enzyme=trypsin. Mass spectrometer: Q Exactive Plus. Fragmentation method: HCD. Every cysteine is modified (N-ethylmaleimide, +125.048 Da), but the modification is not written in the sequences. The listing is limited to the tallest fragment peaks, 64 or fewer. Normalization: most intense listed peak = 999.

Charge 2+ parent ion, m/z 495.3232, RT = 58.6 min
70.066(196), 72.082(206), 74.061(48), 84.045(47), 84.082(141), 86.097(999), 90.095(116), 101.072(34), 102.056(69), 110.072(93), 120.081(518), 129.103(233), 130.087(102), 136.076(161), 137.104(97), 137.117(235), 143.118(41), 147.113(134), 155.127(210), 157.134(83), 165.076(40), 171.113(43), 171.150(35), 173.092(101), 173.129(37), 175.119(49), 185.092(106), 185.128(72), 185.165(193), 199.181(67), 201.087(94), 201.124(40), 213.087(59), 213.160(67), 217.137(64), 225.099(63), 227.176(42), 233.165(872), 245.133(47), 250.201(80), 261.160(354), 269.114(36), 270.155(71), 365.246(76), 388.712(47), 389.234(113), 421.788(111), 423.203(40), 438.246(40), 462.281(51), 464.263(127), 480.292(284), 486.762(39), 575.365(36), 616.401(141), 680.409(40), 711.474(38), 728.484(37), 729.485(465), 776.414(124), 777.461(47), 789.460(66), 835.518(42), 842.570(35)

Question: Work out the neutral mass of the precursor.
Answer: 988.632 Da, calculated as (m/z − 1.00728) × 2.

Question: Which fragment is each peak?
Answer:
- y1, 155.127
- y2, 270.155
- y4, 480.292
- y5, 616.401
- y6, 729.485
- y6(2+), 365.246
- y7, 842.570
- y7(2+), 421.788
- b2, 261.160
- b7, 835.518
- y1-18, 137.117
- y4-18, 462.281
- y6-18, 711.474
- a2, 233.165
- int. II-28, 199.181
- int. II, 227.176
- int. IK(+8.01), 250.201
- imm(P), 70.066
- imm(L/I), 86.097
- imm(F), 120.081

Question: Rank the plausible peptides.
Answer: FIIK(+8.01)PIDK(+8.01)
Assignment confidence: 0.99

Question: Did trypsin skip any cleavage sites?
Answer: Zero missed sites.

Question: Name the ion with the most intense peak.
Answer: It is imm(L/I) at m/z 86.097: the immonium ion of leucine or isoleucine.